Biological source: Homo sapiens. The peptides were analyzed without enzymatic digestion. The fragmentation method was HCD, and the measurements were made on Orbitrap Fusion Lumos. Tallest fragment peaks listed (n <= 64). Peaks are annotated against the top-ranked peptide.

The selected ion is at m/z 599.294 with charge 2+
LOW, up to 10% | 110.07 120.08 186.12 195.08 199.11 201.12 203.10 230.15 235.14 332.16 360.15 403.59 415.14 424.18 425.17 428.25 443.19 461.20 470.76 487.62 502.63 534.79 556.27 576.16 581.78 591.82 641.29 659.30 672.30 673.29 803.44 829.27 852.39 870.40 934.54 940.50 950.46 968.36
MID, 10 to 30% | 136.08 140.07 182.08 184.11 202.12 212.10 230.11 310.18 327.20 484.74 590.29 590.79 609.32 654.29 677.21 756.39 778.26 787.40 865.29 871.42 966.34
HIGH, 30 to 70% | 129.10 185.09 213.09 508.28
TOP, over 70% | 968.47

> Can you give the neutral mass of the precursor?
1196.573 Da; that is (m/z − 1.00728) times 2.

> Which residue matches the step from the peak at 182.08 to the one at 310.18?
The two peaks differ by 128.10; this matches lysine (K), residue mass 128.09.

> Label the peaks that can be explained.
182.08 y1
310.18 y2
508.28 y4
609.32 y5
756.39 y6
871.42 y7
968.47 y8
484.74 y8^2
230.11 b2
950.46 y8-18
212.10 b2-18
213.09 b2-17
424.18 b4-18
425.17 b4-17
672.30 b6-18
673.29 b6-17
870.40 b8-18
202.12 a2
590.29 parent-18^2
199.11 TP internal
230.15 TK internal
327.20 PTK internal
360.15 PDF internal
428.25 TPTK internal
461.20 TPDF internal
659.30 PDFTPT internal
120.08 Imm-F
136.08 Imm-Y
590.79 parent-18^2 M+1

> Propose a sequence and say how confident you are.
QTPDFTPTKY, 99%

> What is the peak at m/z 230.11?
Peak at m/z 230.11, assigned b2: the first 2 residues (QT), charge 1+.

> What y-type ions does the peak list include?
y1, y2, y4, y5, y6, y7 and y8.

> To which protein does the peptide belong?
Zinc fingers and homeoboxes protein 3 (ZHX3, Q9H4I2), residues 607 to 616.